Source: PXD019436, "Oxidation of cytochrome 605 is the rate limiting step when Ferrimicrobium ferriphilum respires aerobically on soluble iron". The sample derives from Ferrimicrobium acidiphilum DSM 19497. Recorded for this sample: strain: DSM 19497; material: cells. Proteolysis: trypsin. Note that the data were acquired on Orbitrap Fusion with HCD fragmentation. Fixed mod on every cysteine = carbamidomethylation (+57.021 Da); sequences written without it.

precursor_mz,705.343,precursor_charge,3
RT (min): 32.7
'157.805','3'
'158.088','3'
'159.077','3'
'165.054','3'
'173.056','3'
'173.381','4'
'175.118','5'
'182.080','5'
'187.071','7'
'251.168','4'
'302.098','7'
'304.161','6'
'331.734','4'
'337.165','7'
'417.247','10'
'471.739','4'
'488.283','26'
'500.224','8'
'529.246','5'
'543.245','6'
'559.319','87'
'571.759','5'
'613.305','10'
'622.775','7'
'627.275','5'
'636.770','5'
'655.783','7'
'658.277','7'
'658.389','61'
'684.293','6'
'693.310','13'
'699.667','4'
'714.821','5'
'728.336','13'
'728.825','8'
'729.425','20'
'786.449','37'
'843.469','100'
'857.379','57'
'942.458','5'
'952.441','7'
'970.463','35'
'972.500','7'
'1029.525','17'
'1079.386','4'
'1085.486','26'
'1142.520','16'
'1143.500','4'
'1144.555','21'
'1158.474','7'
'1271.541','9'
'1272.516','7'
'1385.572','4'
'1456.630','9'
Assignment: AQHYLDEIDGQ[+0.9840]GGAVAAIER 99%
Modified residues: deamidation on Q11 | Chemical formula: C90H140N26O33 | Theoretical neutral mass: 2113.0076 Da | Share of listed intensity explained: 89% | Bonds covered: 17 of 19 | Measured neutral mass: 2113.007 Da
Fragment assignments:
'157.805','3' "?"
'158.088','3' "?"
'159.077','3' "int GQ[+0.9840]-CO"
'165.054','3' "?"
'173.056','3' "int DG"
'173.381','4' "?"
'175.118','5' "y1"
'182.080','5' "?"
'187.071','7' "int GQ[+0.9840]"
'251.168','4' "?"
'302.098','7' "int DGQ[+0.9840]"
'304.161','6' "y2"
'331.734','4' "?"
'337.165','7' "b3"
'417.247','10' "y3"
'471.739','4' "?"
'488.283','26' "y4"
'500.224','8' "b4"
'529.246','5' "?"
'543.245','6' "b9 2+"
'559.319','87' "y5"
'571.759','5' "b10 2+"
'613.305','10' "b5"
'622.775','7' "?"
'627.275','5' "b11-H2O 2+"
'636.770','5' "?"
'655.783','7' "b12-H2O 2+"
'658.277','7' "?"
'658.389','61' "y6"
'684.293','6' "b13-H2O 2+"
'693.310','13' "b13 2+"
'699.667','4' "precursor-NH3 3+"
'714.821','5' "?"
'728.336','13' "b6"
'728.825','8' "b14 2+"
'729.425','20' "y7"
'786.449','37' "y8"
'843.469','100' "y9"
'857.379','57' "b7"
'942.458','5' "?"
'952.441','7' "b8-H2O"
'970.463','35' "b8"
'972.500','7' "y10"
'1029.525','17' "y11"
'1079.386','4' "?"
'1085.486','26' "b9"
'1142.520','16' "b10"
'1143.500','4' "?"
'1144.555','21' "y12"
'1158.474','7' "?"
'1271.541','9' "b11"
'1272.516','7' "?"
'1385.572','4' "b13"
'1456.630','9' "b14"